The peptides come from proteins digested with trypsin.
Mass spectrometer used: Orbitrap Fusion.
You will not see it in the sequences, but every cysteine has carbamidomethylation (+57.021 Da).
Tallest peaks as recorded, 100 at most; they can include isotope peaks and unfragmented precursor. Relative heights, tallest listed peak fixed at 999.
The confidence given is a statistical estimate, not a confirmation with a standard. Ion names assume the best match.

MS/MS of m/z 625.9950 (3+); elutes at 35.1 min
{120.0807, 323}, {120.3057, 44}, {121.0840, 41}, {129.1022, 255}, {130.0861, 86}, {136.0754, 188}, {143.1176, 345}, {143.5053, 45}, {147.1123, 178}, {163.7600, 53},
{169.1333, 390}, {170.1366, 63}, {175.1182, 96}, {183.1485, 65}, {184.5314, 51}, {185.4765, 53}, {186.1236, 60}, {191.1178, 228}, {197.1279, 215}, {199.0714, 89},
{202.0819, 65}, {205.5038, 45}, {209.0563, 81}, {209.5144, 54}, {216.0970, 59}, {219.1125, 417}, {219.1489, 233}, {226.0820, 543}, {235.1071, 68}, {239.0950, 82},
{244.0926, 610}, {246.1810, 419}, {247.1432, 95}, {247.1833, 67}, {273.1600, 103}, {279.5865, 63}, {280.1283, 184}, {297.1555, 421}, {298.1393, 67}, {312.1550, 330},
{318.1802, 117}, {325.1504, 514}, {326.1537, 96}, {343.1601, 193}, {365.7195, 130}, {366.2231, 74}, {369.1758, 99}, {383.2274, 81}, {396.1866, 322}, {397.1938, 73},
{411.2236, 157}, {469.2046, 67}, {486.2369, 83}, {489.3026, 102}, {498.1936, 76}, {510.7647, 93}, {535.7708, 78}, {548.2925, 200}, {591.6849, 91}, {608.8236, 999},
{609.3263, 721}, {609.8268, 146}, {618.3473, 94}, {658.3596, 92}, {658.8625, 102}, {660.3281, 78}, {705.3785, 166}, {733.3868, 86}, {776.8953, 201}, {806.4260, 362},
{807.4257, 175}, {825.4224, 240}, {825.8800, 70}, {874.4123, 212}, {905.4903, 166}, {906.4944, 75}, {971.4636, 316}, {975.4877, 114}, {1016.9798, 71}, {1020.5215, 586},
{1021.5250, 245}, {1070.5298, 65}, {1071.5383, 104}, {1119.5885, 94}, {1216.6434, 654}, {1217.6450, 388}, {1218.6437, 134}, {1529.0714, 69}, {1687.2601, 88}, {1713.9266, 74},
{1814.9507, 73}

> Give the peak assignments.
y11++ 608.8236, y11++ iso1 609.3263, y11 1216.6434, b2 244.0926, y9 1020.5215, b2-H2O 226.0820, b3-H2O 325.1504, y2 246.1810, internal-AF 219.1125, internal-VP-CO 169.1333, y11 iso1 1217.6450, y7 806.4260, internal-PVD 312.1550, F immonium 120.0807, b4-H2O 396.1866, y1-H2O 129.1022, y9 iso1 1021.5250, internal-FV-CO 219.1489, internal-AF-CO 191.1178, internal-VP 197.1279, b3 343.1601, y1 147.1123, y7 iso1 807.4257, y6 705.3785, y8 905.4903, internal-VPVD 411.2236, y11++ iso2 609.8268, y11 iso2 1218.6437, internal-VAF 318.1802, y4 489.3026, y12++ iso1 658.8625, b3-H2O iso1 326.1537, internal-FV 247.1432, y10 1119.5885, y5 618.3473, y9++ 510.7647, y12++ 658.3596, y1-NH3 130.0861, b6 660.3281, y8 iso1 906.4944, b4-H2O iso1 397.1938, y2 iso1 247.1833, internal-VP-CO iso1 170.1366, a2 216.0970, F immonium iso1 121.0840

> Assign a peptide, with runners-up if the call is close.
ENVAFVPVDVTSEKDVK
Estimated probability: 0.99

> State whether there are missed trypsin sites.
1, namely after K14.